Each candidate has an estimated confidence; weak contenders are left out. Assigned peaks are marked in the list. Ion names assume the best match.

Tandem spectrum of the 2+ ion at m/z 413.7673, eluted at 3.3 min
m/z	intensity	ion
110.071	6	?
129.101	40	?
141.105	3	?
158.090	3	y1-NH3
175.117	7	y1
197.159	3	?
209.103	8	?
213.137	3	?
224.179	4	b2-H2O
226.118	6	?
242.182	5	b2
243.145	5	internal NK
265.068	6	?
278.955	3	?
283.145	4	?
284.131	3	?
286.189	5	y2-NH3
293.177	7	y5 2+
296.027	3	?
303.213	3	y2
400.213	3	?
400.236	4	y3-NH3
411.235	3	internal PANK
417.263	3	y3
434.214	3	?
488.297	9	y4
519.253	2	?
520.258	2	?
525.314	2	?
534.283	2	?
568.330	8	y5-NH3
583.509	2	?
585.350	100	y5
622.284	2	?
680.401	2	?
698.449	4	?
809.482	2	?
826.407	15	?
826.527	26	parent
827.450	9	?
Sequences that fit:
- KIPANKR [firm, 99%]
PTMs: none; Theoretical neutral mass: 825.5185 Da; Precursor mass error: +1.9 ppm; Matched intensity: 58%; Backbone bonds with an ion: 5 of 6; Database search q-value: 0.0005; From protein: Periostin (Postn, Q62009); Location: 818-824; Organism: Mus musculus; Precursor neutral mass: 825.520 Da

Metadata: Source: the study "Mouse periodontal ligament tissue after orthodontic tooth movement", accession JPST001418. Species: Mus musculus. Digestion protease: trypsin. Instrument | TripleTOF 5600.